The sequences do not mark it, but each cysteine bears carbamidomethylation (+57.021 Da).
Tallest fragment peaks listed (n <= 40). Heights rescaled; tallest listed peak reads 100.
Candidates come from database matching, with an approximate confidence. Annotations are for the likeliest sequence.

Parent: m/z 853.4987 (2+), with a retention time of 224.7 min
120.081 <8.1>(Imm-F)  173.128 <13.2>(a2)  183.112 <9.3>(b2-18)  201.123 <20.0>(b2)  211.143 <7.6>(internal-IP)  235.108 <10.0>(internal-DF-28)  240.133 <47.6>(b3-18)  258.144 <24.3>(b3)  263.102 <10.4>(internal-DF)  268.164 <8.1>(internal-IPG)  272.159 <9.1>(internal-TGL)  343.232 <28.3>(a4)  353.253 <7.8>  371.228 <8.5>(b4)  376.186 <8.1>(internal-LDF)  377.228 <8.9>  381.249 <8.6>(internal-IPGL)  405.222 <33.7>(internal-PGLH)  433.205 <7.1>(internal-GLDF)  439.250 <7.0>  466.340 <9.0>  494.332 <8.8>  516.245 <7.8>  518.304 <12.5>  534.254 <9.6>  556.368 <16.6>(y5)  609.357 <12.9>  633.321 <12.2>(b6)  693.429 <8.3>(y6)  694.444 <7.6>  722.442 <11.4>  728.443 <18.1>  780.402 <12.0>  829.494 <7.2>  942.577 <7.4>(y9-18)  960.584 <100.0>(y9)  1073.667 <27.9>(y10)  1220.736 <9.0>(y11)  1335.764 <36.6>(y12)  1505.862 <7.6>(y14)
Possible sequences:
#1 VTGLDFIPGLHPILTL 99%
Mods: none | Chemical formula: C82H132N18O21 | Mass error: +0.8 ppm | Backbone bonds with an ion: 8 of 15 | Protein: Leptin (LEP, P41159) | Location: 57-72 | Order not fixed by the main ion series: V1-T2, P8-L10, P12-L16

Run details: The sample originates from Homo sapiens. Experimental condition: strain: K562; treatment: none (nuclear proteome); extract: nuclear extract, FASP digest; method: label-free, UPS2 spike-in. The experiment used HCD for fragmentation.